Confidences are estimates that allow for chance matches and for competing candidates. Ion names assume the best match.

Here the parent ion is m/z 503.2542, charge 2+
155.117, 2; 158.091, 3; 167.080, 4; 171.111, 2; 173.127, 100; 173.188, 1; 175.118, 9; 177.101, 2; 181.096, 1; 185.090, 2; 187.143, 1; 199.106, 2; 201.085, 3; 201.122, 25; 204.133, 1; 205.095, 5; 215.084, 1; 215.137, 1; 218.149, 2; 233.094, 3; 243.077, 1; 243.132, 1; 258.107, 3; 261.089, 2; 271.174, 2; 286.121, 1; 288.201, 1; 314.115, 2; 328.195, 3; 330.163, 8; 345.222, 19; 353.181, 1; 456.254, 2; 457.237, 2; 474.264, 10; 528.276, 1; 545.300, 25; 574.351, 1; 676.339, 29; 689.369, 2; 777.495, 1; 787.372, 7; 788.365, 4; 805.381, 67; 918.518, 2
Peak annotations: 175.12: y1 +R | 288.20: y2 +L | 345.22: y3 +G | 474.26: y4 +E | 545.30: y5 +A | 676.34: y6 +M | 805.38: y7 +E | 201.12: b2 +SI | 330.16: b3 +E | 158.09: y1-NH3 | 271.17: y2-NH3 | 328.20: y3-NH3 | 456.25: y4-H2O | 457.24: y4-NH3 | 528.28: y5-NH3 | 787.37: y7-H2O | 173.13: a2 | 171.11: GL internal | 201.09: AE internal | 215.14: IE-CO internal | 233.09: EM-CO internal | 243.08: EM-H2O internal | 243.13: IE internal | 258.11: AEG internal | 261.09: EM internal
Candidate sequences: {"SIEMAEGLR": "99%"}
Theoretical neutral mass: 1004.4961 Da
Backbone bonds with an ion: 7 of 8

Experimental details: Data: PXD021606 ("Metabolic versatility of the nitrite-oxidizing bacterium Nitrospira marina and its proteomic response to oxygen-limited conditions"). Species: Nitrospira marina Nb-295. Recorded for this sample: strain: Nb-295; material: cells. Proteolysis: trypsin. Instrument | Q Exactive.